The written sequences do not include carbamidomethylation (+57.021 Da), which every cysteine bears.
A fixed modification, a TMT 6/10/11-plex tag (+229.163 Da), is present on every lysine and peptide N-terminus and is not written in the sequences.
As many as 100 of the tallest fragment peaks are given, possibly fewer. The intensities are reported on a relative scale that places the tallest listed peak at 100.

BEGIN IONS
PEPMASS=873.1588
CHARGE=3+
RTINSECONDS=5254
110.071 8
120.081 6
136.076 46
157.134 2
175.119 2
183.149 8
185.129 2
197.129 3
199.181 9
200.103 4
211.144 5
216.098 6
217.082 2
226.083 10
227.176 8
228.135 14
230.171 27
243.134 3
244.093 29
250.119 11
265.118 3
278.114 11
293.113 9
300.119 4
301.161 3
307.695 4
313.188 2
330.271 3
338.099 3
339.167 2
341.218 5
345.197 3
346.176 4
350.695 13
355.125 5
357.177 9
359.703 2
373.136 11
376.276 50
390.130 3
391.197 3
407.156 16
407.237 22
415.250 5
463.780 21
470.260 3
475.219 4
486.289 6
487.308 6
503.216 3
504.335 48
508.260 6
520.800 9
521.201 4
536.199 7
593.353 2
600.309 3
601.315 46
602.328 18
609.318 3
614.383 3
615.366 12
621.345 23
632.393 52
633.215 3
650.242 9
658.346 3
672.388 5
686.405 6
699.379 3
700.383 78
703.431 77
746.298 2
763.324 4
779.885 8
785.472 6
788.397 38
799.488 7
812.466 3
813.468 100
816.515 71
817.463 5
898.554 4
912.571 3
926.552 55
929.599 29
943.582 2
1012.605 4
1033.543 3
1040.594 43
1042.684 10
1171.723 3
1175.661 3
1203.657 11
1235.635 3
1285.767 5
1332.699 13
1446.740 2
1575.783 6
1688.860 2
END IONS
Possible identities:
1. GQADVLLNYENELILAQQK [99%]
Modifications: only the fixed ones
Chemical formula: C111[13C]8H195N27[15N]2O36
Error: +0.7 ppm
Matched intensity: 81%
Cleavages seen: 17 of 18
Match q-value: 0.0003
Precursor neutral mass: 2616.455 Da
Interpreted peaks: 136.076 is imm(Y), 157.134 is int(LA-CO), 185.129 is int(LA), 199.181 is int(LL-CO), 200.103 is int(QA), 216.098 is int(EN-CO), 226.083 is int(EN-H2O), 227.176 is int(LL), 228.135 is int(LN), 230.171 is intact tag, 243.134 is int(EL), 244.093 is int(EN), 250.119 is int(NY-CO), 265.118 is int(YE-CO), 278.114 is int(NY), 293.113 is int(YE), 313.188 is int(LAQ), 339.167 is int(NEL-H2O), 341.218 is int(LLN), 355.125 is int(ENE-H2O), 357.177 is int(NEL), 373.136 is int(ENE), 376.276 is y(1), 391.197 is int(LNY), 407.156 is int(NYE), 415.250 is b(2), 470.260 is int(NELI), 486.289 is b(3), 487.308 is y(2)-NH3, 504.335 is y(2), 521.201 is int(NYEN), 536.199 is int(YENE), 601.315 is b(4), 602.328 is b(4) iso1, 614.383 is y(3)-H2O, 615.366 is y(3)-NH3, 632.393 is y(3), 672.388 is a(5), 686.405 is y(4)-NH3, 700.383 is b(5), 703.431 is y(4), 785.472 is a(6), 799.488 is y(5)-NH3, 813.468 is b(6), 816.515 is y(5), 898.554 is a(7), 912.571 is y(6)-NH3, 926.552 is b(7), 929.599 is y(6), 1012.605 is a(8), 1040.594 is b(8), 1042.684 is y(7), 1171.723 is y(8), 1175.661 is a(9), 1203.657 is b(9), 1285.767 is y(9), 1332.699 is b(10), 1446.740 is b(11), 1575.783 is b(12), 1688.860 is b(13)

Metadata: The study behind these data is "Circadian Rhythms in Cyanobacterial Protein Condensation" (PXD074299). The material is from Synechococcus elongatus PCC 7942 = FACHB-805. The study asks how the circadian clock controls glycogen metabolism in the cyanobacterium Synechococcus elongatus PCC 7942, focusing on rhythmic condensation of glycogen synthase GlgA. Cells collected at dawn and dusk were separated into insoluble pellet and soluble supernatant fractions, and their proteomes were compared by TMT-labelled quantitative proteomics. Sample details: strain: PCC 7942; time: dawn; extract: insoluble pellet fraction. Proteins were cut into peptides with trypsin. For these measurements the instrument was Orbitrap Fusion Lumos and fragmentation was done by HCD.